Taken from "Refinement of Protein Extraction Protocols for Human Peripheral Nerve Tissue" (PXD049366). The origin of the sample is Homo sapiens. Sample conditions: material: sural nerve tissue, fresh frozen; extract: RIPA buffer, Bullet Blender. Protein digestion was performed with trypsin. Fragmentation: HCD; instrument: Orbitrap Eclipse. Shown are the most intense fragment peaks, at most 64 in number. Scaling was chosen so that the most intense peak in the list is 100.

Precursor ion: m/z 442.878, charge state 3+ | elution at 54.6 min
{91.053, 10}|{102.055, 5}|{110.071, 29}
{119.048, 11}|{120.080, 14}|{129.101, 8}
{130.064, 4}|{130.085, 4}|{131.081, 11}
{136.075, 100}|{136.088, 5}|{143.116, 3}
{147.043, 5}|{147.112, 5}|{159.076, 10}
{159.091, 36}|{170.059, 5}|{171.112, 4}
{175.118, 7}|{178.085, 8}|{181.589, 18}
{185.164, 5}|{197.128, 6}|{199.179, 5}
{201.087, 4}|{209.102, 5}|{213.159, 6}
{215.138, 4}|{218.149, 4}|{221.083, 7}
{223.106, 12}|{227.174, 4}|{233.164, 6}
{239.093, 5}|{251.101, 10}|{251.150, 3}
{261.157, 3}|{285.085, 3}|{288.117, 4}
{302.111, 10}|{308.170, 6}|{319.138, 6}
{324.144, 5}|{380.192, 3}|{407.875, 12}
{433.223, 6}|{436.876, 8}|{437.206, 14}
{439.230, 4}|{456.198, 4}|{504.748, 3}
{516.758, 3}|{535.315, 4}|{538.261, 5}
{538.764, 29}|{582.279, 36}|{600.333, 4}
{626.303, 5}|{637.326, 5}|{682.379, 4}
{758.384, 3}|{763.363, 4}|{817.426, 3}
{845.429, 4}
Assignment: YSAELHVAHWN
Confidence in the match: very strong, 99%
Close rivals: none found
Modified residues: none
Calculated monoisotopic mass: 1325.6153 Da
Bond coverage: 6 of 10
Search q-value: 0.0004
Protein match: Carbonic anhydrase 1 (CA1, P00915)
Position in protein: 115-125
Organism: Homo sapiens
Termini: one end was not made by the enzyme
Peak identities:
imm E: 102.06
imm H: 110.07
int(SA-CO): 131.08
imm Y: 136.08
int(VA-CO): 143.12
int(SA): 159.08
imm W: 159.09
int(VA): 171.11
int(AE): 201.09
int(AH): 209.10
a2: 223.11
b2: 251.10
int(LH): 251.15
int(SAE): 288.12
y2-NH3: 302.11
int(HVA): 308.17
y2: 319.14
int(HW): 324.14
int(ELH): 380.19
p-H2O³⁺: 436.88
p-NH3³⁺: 437.21
y3: 456.20
b9²⁺: 504.75
y9²⁺: 538.76
y10²⁺: 582.28
y5: 626.30
y6: 763.36